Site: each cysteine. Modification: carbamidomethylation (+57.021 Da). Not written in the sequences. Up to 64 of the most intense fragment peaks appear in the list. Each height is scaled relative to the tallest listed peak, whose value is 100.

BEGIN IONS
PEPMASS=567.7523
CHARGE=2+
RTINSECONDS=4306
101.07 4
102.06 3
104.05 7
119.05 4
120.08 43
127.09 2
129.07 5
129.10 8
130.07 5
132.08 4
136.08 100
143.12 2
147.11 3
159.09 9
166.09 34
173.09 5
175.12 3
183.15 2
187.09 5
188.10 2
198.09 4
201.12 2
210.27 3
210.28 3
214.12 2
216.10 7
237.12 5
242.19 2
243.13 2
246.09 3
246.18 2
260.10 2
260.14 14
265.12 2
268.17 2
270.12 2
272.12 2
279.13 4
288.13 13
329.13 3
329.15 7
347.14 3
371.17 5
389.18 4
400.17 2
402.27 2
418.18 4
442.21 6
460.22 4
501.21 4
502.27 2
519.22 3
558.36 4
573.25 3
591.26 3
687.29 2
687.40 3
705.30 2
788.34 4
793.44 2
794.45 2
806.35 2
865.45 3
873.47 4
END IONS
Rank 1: TWTAMNTYF, confident, 99%
Chemical formula: C53H71N11O15S | Monoisotopic mass: 1133.4852 Da | Explained intensity: 74% | Termini: one end was not made by the enzyme | Stretches of unproven order: T1-W2
Fragment assignments: 104.05 imm(M) | 120.08 imm(F) | 136.08 imm(Y) | 159.09 imm(W) | 166.09 y1 | 173.09 int TA | 188.10 int NT-CO | 198.09 int NT-H2O | 216.10 int NT | 237.12 int TY-CO | 246.09 int MN | 260.14 a2 | 265.12 int TY | 270.12 b2-H2O | 288.13 b2 | 329.13 int MNT-H2O | 329.15 y2 | 347.14 int MNT | 371.17 b3-H2O | 389.18 b3 | 418.18 int TAMN | 442.21 b4-H2O | 460.22 b4 | 573.25 b5-H2O | 591.26 b5 | 687.29 b6-H2O | 705.30 b6 | 788.34 b7-H2O | 806.35 b7

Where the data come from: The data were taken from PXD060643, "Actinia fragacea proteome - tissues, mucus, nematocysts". Species sampled: Actinia fragacea. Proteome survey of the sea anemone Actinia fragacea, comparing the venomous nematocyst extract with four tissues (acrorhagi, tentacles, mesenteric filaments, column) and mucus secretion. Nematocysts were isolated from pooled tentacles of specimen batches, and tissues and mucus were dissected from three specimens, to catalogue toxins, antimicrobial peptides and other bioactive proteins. Recorded for this sample: extract: SDT buffer protein extract, trypsin digest. Proteins were cut into peptides with trypsin. Data were collected with HCD fragmentation on Q Exactive HF.